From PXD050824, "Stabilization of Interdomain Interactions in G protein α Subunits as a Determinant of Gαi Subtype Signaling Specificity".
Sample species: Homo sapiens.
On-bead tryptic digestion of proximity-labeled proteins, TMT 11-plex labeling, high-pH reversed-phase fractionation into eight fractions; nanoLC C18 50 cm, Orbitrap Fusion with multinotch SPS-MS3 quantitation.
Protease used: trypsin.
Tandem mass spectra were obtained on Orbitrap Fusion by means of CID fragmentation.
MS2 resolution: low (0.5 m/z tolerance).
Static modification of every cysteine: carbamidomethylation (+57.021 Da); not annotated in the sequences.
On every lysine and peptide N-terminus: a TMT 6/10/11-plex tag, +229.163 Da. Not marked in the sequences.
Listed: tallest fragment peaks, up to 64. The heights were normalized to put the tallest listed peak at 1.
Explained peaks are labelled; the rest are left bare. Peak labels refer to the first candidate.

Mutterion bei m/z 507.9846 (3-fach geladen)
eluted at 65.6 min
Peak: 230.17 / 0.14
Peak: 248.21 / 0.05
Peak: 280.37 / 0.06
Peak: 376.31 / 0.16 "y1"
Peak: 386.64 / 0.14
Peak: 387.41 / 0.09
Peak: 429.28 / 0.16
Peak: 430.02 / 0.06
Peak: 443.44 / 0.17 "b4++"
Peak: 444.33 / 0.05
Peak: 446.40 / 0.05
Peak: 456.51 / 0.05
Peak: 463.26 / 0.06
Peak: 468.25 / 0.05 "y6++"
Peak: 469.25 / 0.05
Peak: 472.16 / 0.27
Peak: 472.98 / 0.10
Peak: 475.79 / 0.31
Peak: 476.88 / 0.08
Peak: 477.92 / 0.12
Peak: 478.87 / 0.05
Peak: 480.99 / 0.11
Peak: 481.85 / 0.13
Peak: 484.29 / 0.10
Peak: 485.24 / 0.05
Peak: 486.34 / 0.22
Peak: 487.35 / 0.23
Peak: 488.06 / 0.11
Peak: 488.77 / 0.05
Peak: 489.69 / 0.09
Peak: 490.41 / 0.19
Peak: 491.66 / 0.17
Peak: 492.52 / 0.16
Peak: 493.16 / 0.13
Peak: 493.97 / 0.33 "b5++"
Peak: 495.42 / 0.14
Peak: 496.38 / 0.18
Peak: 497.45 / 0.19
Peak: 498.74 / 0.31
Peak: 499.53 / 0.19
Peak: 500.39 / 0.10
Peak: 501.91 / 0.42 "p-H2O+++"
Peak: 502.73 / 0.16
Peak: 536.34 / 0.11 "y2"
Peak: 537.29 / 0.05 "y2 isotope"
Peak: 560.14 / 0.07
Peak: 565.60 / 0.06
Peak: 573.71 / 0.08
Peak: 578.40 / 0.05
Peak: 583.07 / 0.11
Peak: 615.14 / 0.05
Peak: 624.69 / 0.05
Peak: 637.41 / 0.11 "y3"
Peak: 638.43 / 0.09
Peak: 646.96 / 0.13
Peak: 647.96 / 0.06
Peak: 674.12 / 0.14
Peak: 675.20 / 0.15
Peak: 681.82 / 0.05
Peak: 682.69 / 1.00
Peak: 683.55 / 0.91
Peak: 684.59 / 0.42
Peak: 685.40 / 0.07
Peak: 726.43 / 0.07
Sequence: KANLTCK
Assignment confidence: 90%
Calculated mass: 1520.9317 Da; Precursor error: +0.2 ppm; Bonds covered: 4 of 6; Protein: Vesicle transport protein SEC20 (BNIP1, Q12981); Taxon: Homo sapiens; Residues whose order the peaks leave open: A2-L4